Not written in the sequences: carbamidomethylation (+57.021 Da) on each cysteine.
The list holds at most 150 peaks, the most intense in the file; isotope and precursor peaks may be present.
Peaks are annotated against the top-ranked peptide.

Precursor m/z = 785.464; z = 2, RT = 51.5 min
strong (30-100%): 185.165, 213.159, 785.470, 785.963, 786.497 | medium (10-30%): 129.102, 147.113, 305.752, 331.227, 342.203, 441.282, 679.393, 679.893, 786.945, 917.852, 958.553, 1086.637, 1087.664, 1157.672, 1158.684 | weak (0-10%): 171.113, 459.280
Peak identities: [(147.113, "y_1 +K"), (331.227, "y_3 +AI"), (958.553, "y_8"), (1086.637, "y_9 +K"), (1157.672, "y_10 +A"), (679.393, "y_12^2+ +EA"), (213.159, "b_2 +VI"), (342.203, "b_3 +E"), (129.102, "y_1-H2O"), (441.282, "y_4-H2O"), (185.165, "a_2"), (679.893, "y_12^2+ M+1"), (1158.684, "y_10 M+1")]
Ranking: {"VIEAAKEEIKQAIK": "firm, 99%"}
Modified residues: none | Molecular formula: C70H124N18O22 | Matched intensity: 46% | Bond coverage: 7 of 13 | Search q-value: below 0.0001 | From protein: Pyruvate dehydrogenase E1 component subunit alpha (BATR1942_05060, A0ABN3Z841) | Position in protein: 320-333 | Taxon: Bacillus atrophaeus | Measured neutral mass: 1568.913 Da | Residues whose order the peaks leave open: V1-I2, E7-Q11, A12-I13

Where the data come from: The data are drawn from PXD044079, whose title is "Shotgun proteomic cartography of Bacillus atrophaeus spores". The sample originates from Bacillus atrophaeus ATCC 9372. Sample conditions: strain: ATCC 9372; material: spores; extract: SDS-PAGE single band, trypsin digest. The proteins underwent trypsin digestion. These spectra were measured on Q Exactive HF.